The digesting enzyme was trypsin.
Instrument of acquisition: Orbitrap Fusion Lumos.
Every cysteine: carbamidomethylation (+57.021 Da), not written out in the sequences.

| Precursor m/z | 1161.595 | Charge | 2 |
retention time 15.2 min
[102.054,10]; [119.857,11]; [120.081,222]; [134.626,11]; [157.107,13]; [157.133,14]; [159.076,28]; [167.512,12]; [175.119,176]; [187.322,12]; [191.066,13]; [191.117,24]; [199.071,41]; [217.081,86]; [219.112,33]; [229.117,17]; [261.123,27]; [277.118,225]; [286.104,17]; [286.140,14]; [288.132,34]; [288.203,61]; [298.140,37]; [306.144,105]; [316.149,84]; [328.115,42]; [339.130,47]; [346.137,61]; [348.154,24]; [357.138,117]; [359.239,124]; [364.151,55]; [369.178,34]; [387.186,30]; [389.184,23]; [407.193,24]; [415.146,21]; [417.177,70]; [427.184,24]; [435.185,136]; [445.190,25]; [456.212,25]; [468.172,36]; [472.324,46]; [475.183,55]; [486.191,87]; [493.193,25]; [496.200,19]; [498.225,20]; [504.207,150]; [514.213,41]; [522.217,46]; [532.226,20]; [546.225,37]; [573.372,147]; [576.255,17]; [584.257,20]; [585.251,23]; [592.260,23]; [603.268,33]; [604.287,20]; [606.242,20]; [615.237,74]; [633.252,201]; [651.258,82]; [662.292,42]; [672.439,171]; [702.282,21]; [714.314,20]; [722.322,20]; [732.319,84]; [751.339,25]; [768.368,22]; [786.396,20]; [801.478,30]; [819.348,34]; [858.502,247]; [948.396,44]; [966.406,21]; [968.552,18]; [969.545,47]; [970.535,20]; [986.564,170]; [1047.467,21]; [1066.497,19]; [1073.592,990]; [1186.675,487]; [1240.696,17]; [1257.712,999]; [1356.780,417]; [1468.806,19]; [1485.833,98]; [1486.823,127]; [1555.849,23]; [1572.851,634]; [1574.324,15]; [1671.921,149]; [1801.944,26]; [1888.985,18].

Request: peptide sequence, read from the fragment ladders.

Precursor m/z = 1161.595, charge = 2+, neutral mass = 2321.175 Da.

y series | from C-terminus | start H2O + H+ (19.018):
y1 175.119: +156.101 = R
y2 288.203: +113.084 = L/I
y3 359.239: +71.036 = A
y4 472.324: +113.085 = L/I
y5 573.372: +101.048 = T
y6 672.439: +99.067 = V
y7 801.478: +129.039 = E
y8 858.502: +57.024 = G
y9 986.564: +128.062 = Q
y10 1073.592: +87.028 = S
y11 1186.675: +113.083 = L/I
y12 1257.712: +71.037 = A
y13 1356.780: +99.068 = V
y14 1485.833: +129.053 = E
y15 1572.851: +87.018 = S
y16 1671.921: +99.070 = V
Between the last y ion and the whole peptide (MH+): 650.26 = a gap (residues unknown)

The b ions, taken from the N-terminus, build up from a proton (1.007):
b2 159.076: +158.069 = maybe A + S, or G + T; order not shown
b3 306.144: +147.068 = F
b4 435.185: +129.041 = E
b5 522.217: +87.032 = S
b6 651.258: +129.041 = E
b 966.406: +315.148 = a gap (residues unknown)

Together the steps give <gap 158.069>FESEVSEVALSQGEVTLALR, with each open stretch written as its mass. L = Leu or Ile.

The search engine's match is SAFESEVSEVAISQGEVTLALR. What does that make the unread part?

SA accounts for the 158.069 gap (calc. 158.069).
Calculated mass 2321.175 Da; observed 2321.175 Da.

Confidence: near certain
Explained peaks: 102.05 is E immonium, 120.08 is F immonium, 157.11 is y1-H2O+, 159.08 is b2+, 175.12 is y1+, 191.12 is int. AF-CO, 199.07 is int. ES-H2O, 217.08 is int. ES, 219.11 is int. AF, 229.12 is int. EV, 277.12 is int. FE, 286.14 is int. GEV, 288.13 is b3-H2O+, 288.20 is y2+, 298.14 is int. SEV-H2O, 306.14 is b3+, 316.15 is int. SEV, 346.14 is int. FES-H2O, 348.15 is int. AFE, 359.24 is y3+, 364.15 is int. FES, 387.19 is int. SEVA, 407.19 is a4+, 417.18 is b4-H2O+, 435.19 is b4+, 445.19 is int. ESEV, 472.32 is y4+, 493.19 is int. FESE, 504.21 is b5-H2O+, 522.22 is b5+, 573.37 is y5+, 633.25 is b6-H2O+, 651.26 is b6+, 672.44 is y6+, 732.32 is b7-H2O+, 801.48 is y7+, 819.35 is b8-H2O+, 858.50 is y8+, 948.40 is b9-H2O+, 966.41 is b9+, 968.55 is y9-H2O+, 986.56 is y9+, 1047.47 is b10-H2O+, 1073.59 is y10+, 1186.68 is y11+, 1240.70 is y12-NH3+, 1257.71 is y12+, 1356.78 is y13+, 1468.81 is y14-NH3+, 1485.83 is y14+, 1572.85 is y15+, 1671.92 is y16+